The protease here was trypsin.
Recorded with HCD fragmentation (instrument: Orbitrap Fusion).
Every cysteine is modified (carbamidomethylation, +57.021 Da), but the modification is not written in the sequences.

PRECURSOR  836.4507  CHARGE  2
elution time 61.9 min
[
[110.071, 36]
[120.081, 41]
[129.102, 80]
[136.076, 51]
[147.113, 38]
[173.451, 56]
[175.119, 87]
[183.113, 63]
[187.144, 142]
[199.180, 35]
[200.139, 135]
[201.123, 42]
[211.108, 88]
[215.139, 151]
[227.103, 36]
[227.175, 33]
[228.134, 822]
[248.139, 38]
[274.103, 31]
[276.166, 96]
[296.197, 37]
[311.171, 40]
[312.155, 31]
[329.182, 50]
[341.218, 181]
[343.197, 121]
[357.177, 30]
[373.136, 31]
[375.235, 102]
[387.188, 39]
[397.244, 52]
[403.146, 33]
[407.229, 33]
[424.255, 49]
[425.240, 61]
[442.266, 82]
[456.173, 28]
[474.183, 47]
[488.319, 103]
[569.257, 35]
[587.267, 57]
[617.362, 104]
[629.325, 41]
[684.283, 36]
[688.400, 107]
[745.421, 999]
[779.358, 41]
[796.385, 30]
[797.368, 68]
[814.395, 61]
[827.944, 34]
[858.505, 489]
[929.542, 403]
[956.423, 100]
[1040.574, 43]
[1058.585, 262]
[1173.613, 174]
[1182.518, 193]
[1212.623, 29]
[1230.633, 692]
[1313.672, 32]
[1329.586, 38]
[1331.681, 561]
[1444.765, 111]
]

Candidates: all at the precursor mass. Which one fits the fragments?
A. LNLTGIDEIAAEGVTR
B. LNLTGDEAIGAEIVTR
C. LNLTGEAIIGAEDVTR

Option B, LNLTGDEAIGAEIVTR. Count of matched b and y ions: 11 for A, 18 for B and 10 for C.

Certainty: almost certain
Ions assigned:
| m/z | ion |
|---|---|
| 175.119 | y1 |
| 183.113 | VT-H2O internal |
| 200.139 | a2 |
| 201.123 | VT internal |
| 211.108 | b2-NH3 |
| 228.134 | b2 |
| 274.103 | TGD internal |
| 276.166 | y2 |
| 311.171 | NLT-H2O internal |
| 329.182 | NLT internal |
| 341.218 | b3 |
| 373.136 | GDEA internal |
| 375.235 | y3 |
| 387.188 | LTGD internal |
| 403.146 | TGDE internal |
| 424.255 | b4-H2O |
| 425.240 | b4-NH3 |
| 442.266 | b4 |
| 488.319 | y4 |
| 617.362 | y5 |
| 688.400 | y6 |
| 745.421 | y7 |
| 796.385 | b8-H2O |
| 797.368 | b8-NH3 |
| 814.395 | b8 |
| 827.944 | precursor-NH3 2+ |
| 858.505 | y8 |
| 929.542 | y9 |
| 1040.574 | y10-H2O |
| 1058.585 | y10 |
| 1173.613 | y11 |
| 1212.623 | y12-H2O |
| 1230.633 | y12 |
| 1313.672 | y13-H2O |
| 1331.681 | y13 |
| 1444.765 | y14 |
Probable co-eluting peptide: TIQFPEPMSYEMAK/2 at m/z 836.39, with y1 147.113, b2 215.139, b3 343.197, y8 956.423, y10 1182.518, y11 1329.586